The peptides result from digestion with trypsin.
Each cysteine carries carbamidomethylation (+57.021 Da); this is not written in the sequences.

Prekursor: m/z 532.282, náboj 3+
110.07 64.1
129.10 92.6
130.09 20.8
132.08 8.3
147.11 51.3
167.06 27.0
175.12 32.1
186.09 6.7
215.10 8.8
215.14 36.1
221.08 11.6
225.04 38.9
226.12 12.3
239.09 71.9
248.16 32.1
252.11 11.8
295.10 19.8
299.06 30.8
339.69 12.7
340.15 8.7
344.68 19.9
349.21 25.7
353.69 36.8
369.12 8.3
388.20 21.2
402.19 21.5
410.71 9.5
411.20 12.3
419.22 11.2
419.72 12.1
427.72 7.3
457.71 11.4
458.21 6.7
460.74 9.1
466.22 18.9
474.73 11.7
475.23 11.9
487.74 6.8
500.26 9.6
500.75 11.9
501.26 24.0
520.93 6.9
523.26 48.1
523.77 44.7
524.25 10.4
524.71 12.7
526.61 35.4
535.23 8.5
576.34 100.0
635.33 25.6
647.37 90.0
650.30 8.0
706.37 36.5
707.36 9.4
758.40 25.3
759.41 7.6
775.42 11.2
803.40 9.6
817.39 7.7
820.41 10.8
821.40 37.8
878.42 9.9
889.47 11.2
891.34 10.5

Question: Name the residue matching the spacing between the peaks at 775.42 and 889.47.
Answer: The spacing of 114.05 matches asparagine (N), whose residue mass is 114.04.

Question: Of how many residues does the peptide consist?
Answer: Length: 16 residues.

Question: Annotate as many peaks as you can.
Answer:
147.11: y1
248.16: y2
349.21: y3
576.34: y6
647.37: y7
775.42: y8
889.47: y9
252.11: b2
635.33: b6
706.37: b7
353.69: b7^2
820.41: b8
410.71: b8^2
474.73: b9^2
129.10: y1-18
130.09: y1-17
758.40: y8-17
344.68: b7-18^2
402.19: b8-17^2
466.22: b9-17^2
526.61: parent-17^3
186.09: int(AN)
215.14: int(IT)
110.07: Imm-H

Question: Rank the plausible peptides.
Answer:
- HNKPSAANQAGGITTK, almost certain

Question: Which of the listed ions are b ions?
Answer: b2, b6, b7, b8 and b9.